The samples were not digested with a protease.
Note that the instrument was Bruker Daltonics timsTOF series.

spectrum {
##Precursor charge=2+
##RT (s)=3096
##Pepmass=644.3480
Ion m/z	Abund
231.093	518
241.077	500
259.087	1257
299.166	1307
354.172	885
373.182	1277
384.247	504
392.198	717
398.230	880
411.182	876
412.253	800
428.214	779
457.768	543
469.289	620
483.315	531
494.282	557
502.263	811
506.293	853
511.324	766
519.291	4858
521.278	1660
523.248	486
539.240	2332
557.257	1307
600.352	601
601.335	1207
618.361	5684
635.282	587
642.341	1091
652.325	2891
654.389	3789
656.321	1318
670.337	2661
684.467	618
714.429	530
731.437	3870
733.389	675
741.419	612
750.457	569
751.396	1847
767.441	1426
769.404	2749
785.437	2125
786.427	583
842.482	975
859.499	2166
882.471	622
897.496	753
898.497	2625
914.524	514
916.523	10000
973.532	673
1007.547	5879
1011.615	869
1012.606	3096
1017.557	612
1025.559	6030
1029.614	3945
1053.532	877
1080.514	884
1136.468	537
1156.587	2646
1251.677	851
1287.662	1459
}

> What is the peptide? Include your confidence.
- EEIGQLVKQML: 99%

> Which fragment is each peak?
ion	m/z
y4	519.291
y5	618.361
y6	731.437
y7	859.499
y8	916.523
y9	1029.614
b2	259.087
b5	557.257
b6	670.337
b7	769.404
b8	897.496
b9	1025.559
b10	1156.587
y3-H2O	373.182
y4-NH3	502.263
y5-NH3	601.335
y6-NH3	714.429
y7-NH3	842.482
b2-H2O	241.077
b4-H2O	411.182
b5-H2O	539.240
b6-H2O	652.325
b7-H2O	751.396
b9-H2O	1007.547
a2	231.093
a6	642.341
a7	741.419
internal-IGQ	299.166
internal-IGQL	412.253
internal-EIGQ	428.214

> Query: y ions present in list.
y4, y5, y6, y7, y8 and y9.

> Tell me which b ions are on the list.
b2, b5, b6, b7, b8, b9 and b10.

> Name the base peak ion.
At m/z 916.523 the ion is y8, which denotes the last 8 residues (GQLVKQML), charge 1+.